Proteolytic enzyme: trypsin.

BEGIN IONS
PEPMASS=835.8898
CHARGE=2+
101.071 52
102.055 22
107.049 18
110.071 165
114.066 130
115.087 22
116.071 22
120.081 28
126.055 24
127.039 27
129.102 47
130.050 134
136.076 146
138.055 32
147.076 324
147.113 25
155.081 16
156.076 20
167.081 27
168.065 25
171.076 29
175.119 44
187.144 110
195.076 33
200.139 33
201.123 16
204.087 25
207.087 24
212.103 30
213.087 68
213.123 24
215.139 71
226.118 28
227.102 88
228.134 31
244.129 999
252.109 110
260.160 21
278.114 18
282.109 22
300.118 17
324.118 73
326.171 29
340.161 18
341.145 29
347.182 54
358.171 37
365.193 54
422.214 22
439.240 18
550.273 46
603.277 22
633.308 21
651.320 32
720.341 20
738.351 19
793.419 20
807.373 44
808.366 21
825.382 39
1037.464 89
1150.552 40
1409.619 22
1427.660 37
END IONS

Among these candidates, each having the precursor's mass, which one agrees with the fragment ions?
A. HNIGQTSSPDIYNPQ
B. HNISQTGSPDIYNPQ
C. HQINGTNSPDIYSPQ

A fits best.

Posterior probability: 0.99
Ions assigned:
- 244.129: y2
- 147.076: y1
- 110.071: immonium H
- 136.076: immonium Y
- 130.050: y1-NH3
- 252.109: b2
- 1037.464: b10
- 227.102: y2-NH3
- 213.087: PD internal
- 365.193: b3
- 347.182: b3-H2O
- 101.071: immonium Q
- 550.273: b5
- 807.373: b8-H2O
- 1150.552: b11
- 825.382: b8
- 358.171: y3
- 1427.660: b13
- 200.139: NI-CO internal
- 651.320: b6
- 228.134: NI internal
- 212.103: NP internal
- 326.171: PDI internal
- 341.145: y3-NH3
- 226.118: y2-H2O
- 422.214: b4
- 603.277: PDIYN internal
- 282.109: SPD-H2O internal
- 633.308: b6-H2O
- 720.341: b7-H2O
- 738.351: b7
- 340.161: y3-H2O
- 278.114: YN internal
- 300.118: SPD internal